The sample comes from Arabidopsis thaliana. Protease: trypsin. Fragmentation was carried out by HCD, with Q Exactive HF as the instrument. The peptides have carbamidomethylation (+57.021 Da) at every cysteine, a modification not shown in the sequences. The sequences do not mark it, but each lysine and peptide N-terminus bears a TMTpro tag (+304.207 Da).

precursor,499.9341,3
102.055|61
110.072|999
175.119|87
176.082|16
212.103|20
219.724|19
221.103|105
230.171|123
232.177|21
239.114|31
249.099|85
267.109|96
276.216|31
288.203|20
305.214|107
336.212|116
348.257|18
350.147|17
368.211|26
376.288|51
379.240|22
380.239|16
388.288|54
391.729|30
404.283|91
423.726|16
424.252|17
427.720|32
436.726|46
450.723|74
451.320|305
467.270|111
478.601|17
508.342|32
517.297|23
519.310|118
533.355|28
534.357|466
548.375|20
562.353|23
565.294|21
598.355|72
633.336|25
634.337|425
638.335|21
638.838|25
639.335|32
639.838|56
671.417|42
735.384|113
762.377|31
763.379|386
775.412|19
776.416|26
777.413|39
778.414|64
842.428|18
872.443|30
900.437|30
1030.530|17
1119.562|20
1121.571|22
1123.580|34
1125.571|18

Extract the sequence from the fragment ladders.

The uncharged mass of the precursor at m/z 499.9341 (3+) is 1496.780 Da.

Reading from the N-terminal end, the b series starts at a proton (1.007):
b1 404.283: +403.276 = V with the terminal +304.21
b2 519.310: +115.027 = D
b3 634.337: +115.027 = D
b4 763.379: +129.042 = E
b5 900.437: +137.058 = H
MH+ less water exceeds the last b ion by 579.34, corresponding to tentatively K(+304.21) + M(+15.99), order unknown

So far the sequence reads VDDEH(579.34 Da), with masses in place of the unread parts.

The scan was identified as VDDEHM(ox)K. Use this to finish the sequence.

579.34 = M(ox)K(tmtpro) (calculated 579.338)
The whole peptide comes to 1496.779 Da, against 1496.780 measured.

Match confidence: 0.99
Peak annotations:
- 102.055: imm. E
- 110.072: imm. H
- 239.114: int. EH-CO
- 249.099: int. EH-H2O
- 267.109: int. EH
- 305.214: tag ion
- 336.212: y3-CH4SO 2+
- 368.211: y3 2+
- 376.288: a1
- 404.283: b1
- 423.726: y4-H2O 2+
- 450.723: b5 2+
- 451.320: y1
- 478.601: prec-CH4SO 3+
- 519.310: b2
- 534.357: y2-CH4SO
- 598.355: y2
- 634.337: b3
- 671.417: y3-CH4SO
- 735.384: a4
- 763.379: b4
- 872.443: a5
- 900.437: b5